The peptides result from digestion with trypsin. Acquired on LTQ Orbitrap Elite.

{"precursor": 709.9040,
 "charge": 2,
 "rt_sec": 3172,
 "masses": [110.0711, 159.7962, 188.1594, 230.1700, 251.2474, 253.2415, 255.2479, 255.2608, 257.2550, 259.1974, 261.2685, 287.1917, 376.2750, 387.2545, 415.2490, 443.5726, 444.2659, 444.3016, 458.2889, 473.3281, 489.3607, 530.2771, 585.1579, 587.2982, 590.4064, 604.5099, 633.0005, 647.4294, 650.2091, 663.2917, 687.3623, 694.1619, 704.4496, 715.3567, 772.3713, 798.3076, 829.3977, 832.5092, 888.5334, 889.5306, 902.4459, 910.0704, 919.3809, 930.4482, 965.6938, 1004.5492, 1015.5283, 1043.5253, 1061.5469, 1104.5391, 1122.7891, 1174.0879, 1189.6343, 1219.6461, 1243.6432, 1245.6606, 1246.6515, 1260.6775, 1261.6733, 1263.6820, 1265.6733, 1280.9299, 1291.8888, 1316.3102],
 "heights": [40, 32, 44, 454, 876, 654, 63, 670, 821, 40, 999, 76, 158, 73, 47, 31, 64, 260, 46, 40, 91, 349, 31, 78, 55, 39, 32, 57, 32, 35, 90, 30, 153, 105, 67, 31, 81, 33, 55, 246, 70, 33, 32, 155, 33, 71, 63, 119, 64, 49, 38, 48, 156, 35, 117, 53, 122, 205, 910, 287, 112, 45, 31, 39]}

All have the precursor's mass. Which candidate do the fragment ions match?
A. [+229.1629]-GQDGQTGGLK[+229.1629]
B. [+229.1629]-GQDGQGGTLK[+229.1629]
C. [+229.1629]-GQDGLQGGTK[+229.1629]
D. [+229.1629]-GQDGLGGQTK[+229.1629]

Choose B, [+229.1629]-GQDGQGGTLK[+229.1629]. Matched fragment ions of the b and y series: 13 for A, 17 for B, 9 for C and 9 for D.

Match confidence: 99%
Assigned peaks:
m/z 230.1700: intact tag
m/z 530.2771: b3
m/z 889.5306: y7
m/z 376.2750: y1
m/z 930.4482: b8
m/z 704.4496: y5
m/z 1043.5253: b9
m/z 715.3567: b5
m/z 489.3607: y2
m/z 687.3623: a5
m/z 829.3977: b7
m/z 587.2982: b4
m/z 287.1917: b1
m/z 387.2545: a2
m/z 1004.5492: y8
m/z 902.4459: a8
m/z 772.3713: b6
m/z 647.4294: y4
m/z 590.4064: y3
m/z 415.2490: b2
m/z 259.1974: a1
m/z 832.5092: y6